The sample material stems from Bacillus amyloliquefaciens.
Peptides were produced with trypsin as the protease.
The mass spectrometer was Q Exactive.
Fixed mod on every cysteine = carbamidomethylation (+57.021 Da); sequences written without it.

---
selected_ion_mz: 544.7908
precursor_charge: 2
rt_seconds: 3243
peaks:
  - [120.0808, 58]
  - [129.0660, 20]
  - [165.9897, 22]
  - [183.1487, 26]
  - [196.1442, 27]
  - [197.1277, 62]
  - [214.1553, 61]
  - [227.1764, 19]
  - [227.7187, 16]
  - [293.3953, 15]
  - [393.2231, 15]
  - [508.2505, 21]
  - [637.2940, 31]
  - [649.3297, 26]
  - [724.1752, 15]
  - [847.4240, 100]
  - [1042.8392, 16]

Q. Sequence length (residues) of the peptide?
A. 9 amino acid residues.

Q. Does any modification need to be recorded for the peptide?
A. No modifications to list.

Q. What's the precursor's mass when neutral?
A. That works out to 1087.567 Da: (m/z − 1.00728) × 2.

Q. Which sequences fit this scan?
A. QLPLEDAFR, almost certain, 99%

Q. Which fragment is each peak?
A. 847.4240 [y7] | 214.1553 [a2] | 120.0808 [immonium F] | 637.2940 [y5] | 508.2505 [y4] | 393.2231 [y3]

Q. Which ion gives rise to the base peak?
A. Ion y7 is the peak at m/z 847.4240: the last 7 residues (PLEDAFR), charge 1+.

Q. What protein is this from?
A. 1-phosphofructokinase (BKP66_02315, A0AAP7N9F7), residues 262 to 270 (not unique: other genes encoding it, 1).